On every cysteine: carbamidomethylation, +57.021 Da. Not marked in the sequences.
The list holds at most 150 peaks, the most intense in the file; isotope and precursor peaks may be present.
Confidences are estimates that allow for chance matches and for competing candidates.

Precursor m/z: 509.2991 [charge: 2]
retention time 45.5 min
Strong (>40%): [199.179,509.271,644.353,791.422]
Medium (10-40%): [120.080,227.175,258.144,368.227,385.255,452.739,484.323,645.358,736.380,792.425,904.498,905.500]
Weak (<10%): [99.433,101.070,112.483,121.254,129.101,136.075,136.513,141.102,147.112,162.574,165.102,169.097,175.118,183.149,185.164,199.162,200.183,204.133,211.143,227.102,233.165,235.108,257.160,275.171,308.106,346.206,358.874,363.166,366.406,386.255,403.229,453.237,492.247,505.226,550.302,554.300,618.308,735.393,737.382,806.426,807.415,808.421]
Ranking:
1. ILFCVPLR (confidence 0.99)
Monoisotopic mass: 1016.5841 Da
Mass error: -0.5 ppm
Matched intensity: 64%
Species: Saccharomyces cerevisiae
Observed mass: 1016.584 Da
Residues whose order the peaks leave open: P6-L7
Peak identities:
y1+ +R: 175.118
y3+ +PL: 385.255
y4+ +V: 484.323
y5+ +C: 644.353
y6+ +F: 791.422
y7+ +L: 904.498
b2+ +IL: 227.175
y3-NH3+: 368.227
a2+: 199.179
int PL-CO: 183.149
int PL: 211.143
int FC: 308.106
imm F: 120.080
a2+ isotope: 200.183
y3+ isotope: 386.255
y5+ isotope: 645.358
y6+ isotope: 792.425
y7+ isotope: 905.500

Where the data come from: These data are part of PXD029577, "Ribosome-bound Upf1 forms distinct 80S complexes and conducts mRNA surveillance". The sample originates from Saccharomyces cerevisiae. RNase I-digested lysates; anti-FLAG immunopurification of ribosomes; sucrose cushion pelleting; short SDS-PAGE, in-gel trypsin digestion; nanoLC C18 reversed-phase, 60 min gradient; data-dependent HCD MS/MS on Orbitrap Fusion Lumos or Q Exactive. Sample details: method: Orbitrap Fusion Lumos, C-terminal FLAG tag dataset. For digestion, trypsin was used.